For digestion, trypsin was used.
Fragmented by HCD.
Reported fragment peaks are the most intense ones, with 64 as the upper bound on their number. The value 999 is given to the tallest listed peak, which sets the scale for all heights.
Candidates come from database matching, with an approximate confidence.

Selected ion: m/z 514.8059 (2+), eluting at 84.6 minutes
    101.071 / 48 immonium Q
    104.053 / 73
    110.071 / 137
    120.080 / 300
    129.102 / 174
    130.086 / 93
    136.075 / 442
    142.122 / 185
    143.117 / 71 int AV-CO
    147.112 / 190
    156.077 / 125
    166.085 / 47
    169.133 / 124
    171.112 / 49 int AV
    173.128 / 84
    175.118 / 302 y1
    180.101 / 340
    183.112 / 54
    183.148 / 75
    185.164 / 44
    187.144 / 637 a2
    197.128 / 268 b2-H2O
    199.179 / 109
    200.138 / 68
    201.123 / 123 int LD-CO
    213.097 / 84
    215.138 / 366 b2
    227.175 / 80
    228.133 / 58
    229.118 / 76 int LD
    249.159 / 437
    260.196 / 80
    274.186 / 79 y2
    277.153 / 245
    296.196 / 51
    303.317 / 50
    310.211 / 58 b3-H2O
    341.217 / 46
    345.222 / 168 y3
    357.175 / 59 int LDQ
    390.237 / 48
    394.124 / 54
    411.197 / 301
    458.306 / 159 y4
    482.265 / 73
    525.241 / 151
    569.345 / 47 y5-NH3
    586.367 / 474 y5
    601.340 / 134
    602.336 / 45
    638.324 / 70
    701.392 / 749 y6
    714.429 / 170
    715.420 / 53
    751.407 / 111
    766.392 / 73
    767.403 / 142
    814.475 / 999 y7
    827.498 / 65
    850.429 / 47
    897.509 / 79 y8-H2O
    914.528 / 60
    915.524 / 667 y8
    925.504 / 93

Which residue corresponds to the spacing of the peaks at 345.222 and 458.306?
Observed difference: 113.084. Matching residue: leucine or isoleucine (L/I). Residue mass: 113.084.

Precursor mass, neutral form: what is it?
Result 1027.597 Da; calc: (m/z − 1.00728) × 2.

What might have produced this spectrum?
ITLDQLAVR (99%)

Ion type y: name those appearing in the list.
y1, y2, y3, y4, y5, y6, y7 and y8.

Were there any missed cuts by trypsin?
The peptide contains none.

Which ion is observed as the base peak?
mz=814.475; ion=y7; description=the last 7 residues (LDQLAVR), charge 1+